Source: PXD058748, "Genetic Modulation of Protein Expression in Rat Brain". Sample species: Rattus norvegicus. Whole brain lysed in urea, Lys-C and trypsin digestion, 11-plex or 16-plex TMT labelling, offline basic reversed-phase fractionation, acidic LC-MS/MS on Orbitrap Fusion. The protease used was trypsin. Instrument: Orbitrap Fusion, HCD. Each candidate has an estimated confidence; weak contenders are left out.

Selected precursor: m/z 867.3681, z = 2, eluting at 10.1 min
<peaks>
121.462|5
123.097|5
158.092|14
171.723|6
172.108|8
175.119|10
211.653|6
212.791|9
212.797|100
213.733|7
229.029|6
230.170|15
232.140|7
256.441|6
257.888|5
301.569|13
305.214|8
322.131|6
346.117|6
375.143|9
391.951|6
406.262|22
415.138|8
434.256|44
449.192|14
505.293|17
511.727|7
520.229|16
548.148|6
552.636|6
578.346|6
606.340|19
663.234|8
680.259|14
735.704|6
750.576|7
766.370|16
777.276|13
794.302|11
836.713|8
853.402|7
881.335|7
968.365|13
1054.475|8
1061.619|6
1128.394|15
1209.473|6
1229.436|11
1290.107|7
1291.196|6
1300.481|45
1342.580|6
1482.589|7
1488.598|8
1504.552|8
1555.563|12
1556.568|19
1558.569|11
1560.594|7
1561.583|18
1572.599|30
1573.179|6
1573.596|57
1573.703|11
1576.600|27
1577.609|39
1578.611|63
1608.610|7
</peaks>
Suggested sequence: (+304.21)-EATC(+57.02)SSNC(+57.02)AGC(+57.02)GR - 0.99
Matched intensity: 37%; Cleavages seen: 11 of 12; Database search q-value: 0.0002; From protein: Actin-binding LIM protein 1 (Ablim1, A0A8I5Y6A1); Location: 246-258; Taxon: Rattus norvegicus; Measured neutral mass: 1732.722 Da; Residues the ladder does not order: G10-C11
Identified fragments: 158.092 [y1-NH3+], 175.119 [y1+], 232.140 [y2+], 305.214 [cleaved tag], 346.117 [int. NC(+57.02)A], 375.143 [y3-NH3+], 406.262 [a1+], 434.256 [b1+], 449.192 [y4+], 505.293 [b2+], 520.229 [y5+], 578.346 [a3+], 606.340 [b3+], 663.234 [y6-NH3+], 680.259 [y6+], 766.370 [b4+], 777.276 [y7-NH3+], 794.302 [y7+], 853.402 [b5+], 881.335 [y8+], 968.365 [y9+], 1054.475 [b7+], 1128.394 [y10+], 1229.436 [y11+], 1300.481 [y12+]